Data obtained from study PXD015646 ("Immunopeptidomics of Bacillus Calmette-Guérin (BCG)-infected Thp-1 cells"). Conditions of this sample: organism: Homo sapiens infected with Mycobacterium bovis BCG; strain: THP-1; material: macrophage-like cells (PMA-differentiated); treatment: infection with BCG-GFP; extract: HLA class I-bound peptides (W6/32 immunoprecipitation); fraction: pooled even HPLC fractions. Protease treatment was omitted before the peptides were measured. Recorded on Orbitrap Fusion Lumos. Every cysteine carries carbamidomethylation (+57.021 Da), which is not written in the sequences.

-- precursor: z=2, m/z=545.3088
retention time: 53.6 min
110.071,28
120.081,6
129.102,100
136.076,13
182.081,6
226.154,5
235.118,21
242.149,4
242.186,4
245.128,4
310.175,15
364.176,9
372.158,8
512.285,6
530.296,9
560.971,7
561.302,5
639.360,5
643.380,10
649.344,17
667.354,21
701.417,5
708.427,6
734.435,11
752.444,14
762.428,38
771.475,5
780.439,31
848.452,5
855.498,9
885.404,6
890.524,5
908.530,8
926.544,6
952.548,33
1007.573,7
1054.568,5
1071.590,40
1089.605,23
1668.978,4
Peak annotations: 762.428 = b7-H2O; 952.548 = y8; 780.439 = b7; 110.071 = imm. H; 1089.605 = p; 667.354 = b6; 235.118 = b2; 649.344 = b6-H2O; 310.175 = y2; 752.444 = a7; 136.076 = imm. Y; 643.380 = internal PFLTAL; 855.498 = y7; 530.296 = internal PFLTA; 364.176 = b3-H2O; 908.530 = b8; 120.081 = imm. F; 182.081 = y1; 708.427 = y6; 890.524 = b8-H2O; 639.360 = a6; 242.186 = internal LK; 245.128 = internal PF
Potential peptides: {"HPFLTALKY": "99%"}
Modifications: none
Formula: C54H80N12O12
Calculated monoisotopic mass: 1088.6019 Da
Precursor mass error: +1.1 ppm
Residues whose order the peaks leave open: L4-A6